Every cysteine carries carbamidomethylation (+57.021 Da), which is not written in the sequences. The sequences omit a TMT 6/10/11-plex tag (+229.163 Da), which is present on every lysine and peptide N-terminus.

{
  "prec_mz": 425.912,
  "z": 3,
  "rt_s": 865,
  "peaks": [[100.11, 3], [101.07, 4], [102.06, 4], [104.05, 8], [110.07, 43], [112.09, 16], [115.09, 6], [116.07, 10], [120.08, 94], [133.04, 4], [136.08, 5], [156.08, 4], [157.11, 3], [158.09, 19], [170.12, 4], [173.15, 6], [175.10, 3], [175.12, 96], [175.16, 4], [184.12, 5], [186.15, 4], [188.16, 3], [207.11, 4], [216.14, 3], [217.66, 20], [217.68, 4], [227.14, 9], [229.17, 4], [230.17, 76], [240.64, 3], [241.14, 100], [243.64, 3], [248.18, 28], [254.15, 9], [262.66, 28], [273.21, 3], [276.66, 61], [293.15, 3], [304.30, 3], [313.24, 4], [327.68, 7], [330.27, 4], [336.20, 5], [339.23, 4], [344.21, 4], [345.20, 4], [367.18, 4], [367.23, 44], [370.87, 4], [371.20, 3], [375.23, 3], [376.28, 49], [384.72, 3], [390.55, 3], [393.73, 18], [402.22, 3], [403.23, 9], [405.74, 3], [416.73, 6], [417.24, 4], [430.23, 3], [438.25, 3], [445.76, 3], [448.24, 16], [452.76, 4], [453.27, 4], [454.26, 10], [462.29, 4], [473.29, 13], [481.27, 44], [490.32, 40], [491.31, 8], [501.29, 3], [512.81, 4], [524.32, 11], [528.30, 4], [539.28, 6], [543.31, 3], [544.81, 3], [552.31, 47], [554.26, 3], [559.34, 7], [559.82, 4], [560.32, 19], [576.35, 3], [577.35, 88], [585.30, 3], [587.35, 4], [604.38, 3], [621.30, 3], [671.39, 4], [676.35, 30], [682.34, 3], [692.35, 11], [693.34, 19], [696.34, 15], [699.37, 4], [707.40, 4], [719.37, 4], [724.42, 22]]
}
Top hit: HNAFSNK, probability 0.99
Modifications: only the fixed ones | Monoisotopic mass: 1274.7137 Da | Share of listed intensity explained: 56% | Bond coverage: 6 of 6 | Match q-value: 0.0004 | Species: Rattus norvegicus | Observed mass: 1274.714 Da
What each peak is:
m/z 110.07: imm(H)
m/z 120.08: imm(F)
m/z 184.12: b(1)(2+)
m/z 230.17: intact tag
m/z 241.14: b(2)(2+)
m/z 276.66: b(3)(2+)
m/z 339.23: a(1)
m/z 367.23: b(1)
m/z 376.28: y(1)
m/z 473.29: y(2)-NH3
m/z 481.27: b(2)
m/z 490.32: y(2)
m/z 524.32: a(3)
m/z 552.31: b(3)
m/z 559.34: y(3)-H2O
m/z 560.32: y(3)-NH3
m/z 577.35: y(3)
m/z 671.39: a(4)
m/z 699.37: b(4)
m/z 707.40: y(4)-NH3
m/z 724.42: y(4)

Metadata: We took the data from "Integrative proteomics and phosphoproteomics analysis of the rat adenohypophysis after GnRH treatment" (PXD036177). Source species: Rattus norvegicus. The study asks how gonadotropin-releasing hormone (GnRH) stimulation changes protein abundance and protein phosphorylation in the rat adenohypophysis, in relation to FSH synthesis and secretion. Male rats received a GnRH analog (gonadorelin) or served as negative controls, three pooled replicates per group. Samples were TMT-labelled, combined, fractionated by high-pH HPLC and analysed for the proteome and an IMAC-enriched phosphoproteome. Experimental condition: material: adenohypophysis; multiplexed conditions: negative control and GnRH (gonadorelin) treated. The digesting enzyme was trypsin. Spectra from Q Exactive HF, fragmentation method HCD.